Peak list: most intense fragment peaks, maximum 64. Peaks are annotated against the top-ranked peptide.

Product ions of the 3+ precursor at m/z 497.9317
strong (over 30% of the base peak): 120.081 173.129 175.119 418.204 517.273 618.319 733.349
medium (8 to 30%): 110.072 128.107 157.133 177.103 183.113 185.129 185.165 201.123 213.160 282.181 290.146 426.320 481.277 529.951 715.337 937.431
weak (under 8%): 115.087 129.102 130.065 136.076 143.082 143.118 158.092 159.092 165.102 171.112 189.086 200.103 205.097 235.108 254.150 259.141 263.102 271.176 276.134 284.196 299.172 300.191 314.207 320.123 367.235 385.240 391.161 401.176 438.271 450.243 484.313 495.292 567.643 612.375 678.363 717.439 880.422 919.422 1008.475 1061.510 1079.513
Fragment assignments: 175.12: y1 +R, 290.15: y2 +D, 418.20: y3 +Q, 517.27: y4 +V, 259.14: y4^2+, 618.32: y5 +T, 733.35: y6 +D, 880.42: y7 +F, 937.43: y8 +G, 1008.48: y9 +A, 1079.51: y10 +A, 201.12: b2 +VT, 300.19: b3 +V, 484.31: b5 +IA, 612.38: b7 +AG, 158.09: y1-NH3, 401.18: y3-NH3, 715.34: y6-H2O, 919.42: y8-H2O, 1061.51: y10-H2O, 183.11: b2-H2O, 282.18: b3-H2O, 173.13: a2, 115.09: int AA-CO, 143.08: int AA, 157.13: int IA-CO, 177.10: int GF-CO, 185.13: int IA, 185.17: int VI-CO, 200.10: int AAG, 205.10: int GF, 213.16: int VI, 235.11: int FD-CO, 263.10: int FD, 276.13: int AGF, 284.20: int VIA, 314.21: int TVI, 320.12: int GFD, 391.16: int AGFD, 120.08: immonium F
Match: VTVIAAGFDTVQDR
Assignment confidence: 99%
Formula: C65H106N18O22 | Theoretical neutral mass: 1490.7729 Da | Explained intensity: 79% | Source protein: Cell division protein FtsZ (ftsZ, Q0RNN7) | Residues: 345-358 | Organism: Frankia alni | Neutral mass: 1490.773 Da | Stretches of unproven order: V1-T2

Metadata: The sample comes from Frankia alni ACN14a. Recorded for this sample: strain: ACN14a. Proteolysis: trypsin. Instrument for these spectra: Q Exactive.